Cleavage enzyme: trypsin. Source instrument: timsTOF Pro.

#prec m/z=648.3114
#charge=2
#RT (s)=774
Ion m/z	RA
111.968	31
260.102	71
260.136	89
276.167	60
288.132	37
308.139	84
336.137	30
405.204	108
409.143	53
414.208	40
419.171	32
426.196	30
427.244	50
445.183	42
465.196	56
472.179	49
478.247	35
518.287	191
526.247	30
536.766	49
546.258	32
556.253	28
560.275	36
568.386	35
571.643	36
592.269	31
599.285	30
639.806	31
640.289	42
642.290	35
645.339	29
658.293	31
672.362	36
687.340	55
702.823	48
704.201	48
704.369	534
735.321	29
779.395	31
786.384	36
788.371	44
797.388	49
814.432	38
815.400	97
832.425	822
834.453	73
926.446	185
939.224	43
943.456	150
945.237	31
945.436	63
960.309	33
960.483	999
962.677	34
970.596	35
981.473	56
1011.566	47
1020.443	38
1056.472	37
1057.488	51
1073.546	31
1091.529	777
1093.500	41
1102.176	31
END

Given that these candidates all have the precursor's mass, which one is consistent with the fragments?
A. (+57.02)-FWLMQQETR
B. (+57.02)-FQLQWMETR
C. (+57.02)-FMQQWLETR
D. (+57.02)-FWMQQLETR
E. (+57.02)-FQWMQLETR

C

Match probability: 85%
Fragment assignments: y2+ (276.167) | y3+ (405.204) | y4+ (518.287) | y5+ (704.369) | y6+ (832.425) | y7+ (960.483) | y8+ (1091.529) | y8++ (546.258) | b2+ (336.137) | b7+ (1020.443) | y5-NH3+ (687.340) | y6-H2O+ (814.432) | y6-NH3+ (815.400) | y7-NH3+ (943.456) | a2+ (308.139) | precursor-NH3++ (639.806) | internal-MQ (260.102)